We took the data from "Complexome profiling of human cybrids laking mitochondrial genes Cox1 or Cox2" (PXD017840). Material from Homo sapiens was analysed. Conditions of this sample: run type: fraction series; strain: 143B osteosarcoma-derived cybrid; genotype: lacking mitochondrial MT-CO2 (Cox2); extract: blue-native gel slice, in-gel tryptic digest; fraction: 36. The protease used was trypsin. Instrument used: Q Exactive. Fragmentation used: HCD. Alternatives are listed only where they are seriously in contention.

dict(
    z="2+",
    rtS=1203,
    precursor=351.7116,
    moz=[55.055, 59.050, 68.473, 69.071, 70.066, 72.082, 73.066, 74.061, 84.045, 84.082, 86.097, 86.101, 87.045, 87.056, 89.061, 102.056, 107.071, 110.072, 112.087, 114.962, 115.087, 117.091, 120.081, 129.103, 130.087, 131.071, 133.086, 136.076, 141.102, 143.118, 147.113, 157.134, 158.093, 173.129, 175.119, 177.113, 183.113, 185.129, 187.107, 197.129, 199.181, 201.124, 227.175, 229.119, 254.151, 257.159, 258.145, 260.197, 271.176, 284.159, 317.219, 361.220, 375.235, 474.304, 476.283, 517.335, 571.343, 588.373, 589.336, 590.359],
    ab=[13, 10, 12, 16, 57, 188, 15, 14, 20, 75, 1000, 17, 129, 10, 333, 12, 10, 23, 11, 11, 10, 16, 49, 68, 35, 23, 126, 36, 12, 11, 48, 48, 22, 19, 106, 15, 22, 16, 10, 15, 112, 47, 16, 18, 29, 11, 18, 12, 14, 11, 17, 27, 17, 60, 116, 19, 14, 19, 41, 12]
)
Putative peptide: SIGALNK (confidence 60%)
Fragment assignments: y1 at 147.113 | b2 at 201.124 | b3 at 258.145 | y1-H2O at 129.103 | y1-NH3 at 130.087 | b2-H2O at 183.113 | a2 at 173.129 | immonium K-NH3 at 84.082 | immonium L/I at 86.097 | immonium N at 87.056